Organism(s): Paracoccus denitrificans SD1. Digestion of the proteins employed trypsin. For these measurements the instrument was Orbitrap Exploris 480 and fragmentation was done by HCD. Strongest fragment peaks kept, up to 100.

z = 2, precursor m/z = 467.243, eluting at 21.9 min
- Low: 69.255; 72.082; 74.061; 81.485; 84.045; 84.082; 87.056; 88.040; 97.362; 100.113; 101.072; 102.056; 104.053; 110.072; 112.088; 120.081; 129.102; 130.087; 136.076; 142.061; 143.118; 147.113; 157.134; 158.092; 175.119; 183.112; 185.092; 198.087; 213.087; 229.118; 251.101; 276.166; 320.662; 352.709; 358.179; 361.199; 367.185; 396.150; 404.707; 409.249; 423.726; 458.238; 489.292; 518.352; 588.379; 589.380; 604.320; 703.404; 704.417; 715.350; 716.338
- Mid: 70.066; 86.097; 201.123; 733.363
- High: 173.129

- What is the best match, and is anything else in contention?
  SIEDKWR
Assignment confidence: 99%
Other candidates: -

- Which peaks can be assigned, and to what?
  m/z 173.13: a2
m/z 733.36: y5
m/z 201.12: b2
m/z 86.10: imm(L/I)
m/z 604.32: y4
m/z 358.18: y5-H2O(2+)
m/z 175.12: y1
m/z 489.29: y3
m/z 423.73: y6(2+)
m/z 715.35: y5-H2O
m/z 367.19: y5(2+)
m/z 361.20: y2
m/z 84.08: imm(K-NH3)
m/z 102.06: imm(E)
m/z 716.34: y5-NH3
m/z 458.24: prec-H2O(2+)
m/z 88.04: imm(D)
m/z 183.11: b2-H2O
m/z 112.09: imm(R-NH3)
m/z 158.09: y1-NH3
m/z 84.05: imm(E-H2O)